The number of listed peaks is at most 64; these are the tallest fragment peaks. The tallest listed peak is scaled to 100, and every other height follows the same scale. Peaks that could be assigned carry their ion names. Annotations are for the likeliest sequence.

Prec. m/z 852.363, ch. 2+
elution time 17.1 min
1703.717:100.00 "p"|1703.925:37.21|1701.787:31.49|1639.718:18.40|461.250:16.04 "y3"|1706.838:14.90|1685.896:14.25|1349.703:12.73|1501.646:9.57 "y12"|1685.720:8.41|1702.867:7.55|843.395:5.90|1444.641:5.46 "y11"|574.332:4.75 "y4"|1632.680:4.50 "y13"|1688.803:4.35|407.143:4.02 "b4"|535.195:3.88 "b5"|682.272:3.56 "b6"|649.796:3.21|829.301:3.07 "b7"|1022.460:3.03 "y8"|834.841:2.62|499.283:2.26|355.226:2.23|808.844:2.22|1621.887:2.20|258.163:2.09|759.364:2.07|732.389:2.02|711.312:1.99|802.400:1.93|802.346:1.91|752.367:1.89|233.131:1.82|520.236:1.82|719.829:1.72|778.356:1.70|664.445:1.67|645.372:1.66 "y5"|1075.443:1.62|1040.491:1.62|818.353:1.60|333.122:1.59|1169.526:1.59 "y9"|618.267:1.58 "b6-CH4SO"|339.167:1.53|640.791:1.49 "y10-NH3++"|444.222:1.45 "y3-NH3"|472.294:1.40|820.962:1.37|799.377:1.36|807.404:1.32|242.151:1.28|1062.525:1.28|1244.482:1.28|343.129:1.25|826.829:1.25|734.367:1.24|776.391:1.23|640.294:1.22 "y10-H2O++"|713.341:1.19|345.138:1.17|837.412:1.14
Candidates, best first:
1) AMGM(ox)QFM(ox)DDAIWQK, probability 98%
PTMs: oxidation on M4 and oxidation on M7 | Calculated monoisotopic mass: 1702.7153 Da | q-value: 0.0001 | Species: Akkermansia muciniphila | Residues the ladder does not order: W12-K14

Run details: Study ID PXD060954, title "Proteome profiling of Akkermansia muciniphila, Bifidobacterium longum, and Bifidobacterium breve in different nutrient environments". Organism of origin: Akkermansia muciniphila ATCC BAA-835. Sample conditions: strain: ATCC BAA-835; treatment: monoculture; medium: BHI base medium; material: cell pellet; time: 24 h. Proteolysis: trypsin. Data were collected on timsTOF Pro.